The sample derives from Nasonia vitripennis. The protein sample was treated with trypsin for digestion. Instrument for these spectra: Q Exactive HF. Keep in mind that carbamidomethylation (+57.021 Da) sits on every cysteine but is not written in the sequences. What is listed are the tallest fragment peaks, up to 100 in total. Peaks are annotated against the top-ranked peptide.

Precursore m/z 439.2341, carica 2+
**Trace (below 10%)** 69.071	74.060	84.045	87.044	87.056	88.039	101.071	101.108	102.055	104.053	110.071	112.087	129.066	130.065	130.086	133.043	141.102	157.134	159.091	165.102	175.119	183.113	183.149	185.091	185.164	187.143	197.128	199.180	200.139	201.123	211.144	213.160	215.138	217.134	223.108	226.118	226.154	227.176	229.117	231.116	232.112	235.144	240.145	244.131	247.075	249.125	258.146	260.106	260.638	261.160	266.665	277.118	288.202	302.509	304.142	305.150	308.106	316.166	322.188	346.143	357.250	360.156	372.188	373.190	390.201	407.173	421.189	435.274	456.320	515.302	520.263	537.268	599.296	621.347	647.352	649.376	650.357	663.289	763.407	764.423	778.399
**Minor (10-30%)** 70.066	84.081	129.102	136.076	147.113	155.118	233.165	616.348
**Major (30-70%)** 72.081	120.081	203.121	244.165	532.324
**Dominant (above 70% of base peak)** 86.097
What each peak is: {"175.119": "y1", "322.188": "y2", "435.274": "y3", "532.324": "y4", "266.665": "y4++", "647.352": "y5", "778.399": "y6", "231.116": "b2", "346.143": "b3", "515.302": "y4-NH3", "203.121": "a2", "183.149": "int(PL-CO)", "211.144": "int(PL)", "233.165": "int(LF-CO)", "247.075": "int(MD)", "261.160": "int(LF)", "70.066": "Imm-P", "72.081": "Imm-V", "86.097": "Imm-L/I", "88.039": "Imm-D", "104.053": "Imm-M", "112.087": "Imm-R-NH3", "120.081": "Imm-F"}
Peptide matches: {"VMDPLFR": 0.99}
Monoisotopic mass: 876.4528 Da; Precursor mass error: +1.0 ppm; Share of listed intensity explained: 54%; Bond coverage: 6 of 6; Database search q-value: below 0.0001; Neutral mass: 876.454 Da; Stretches of unproven order: none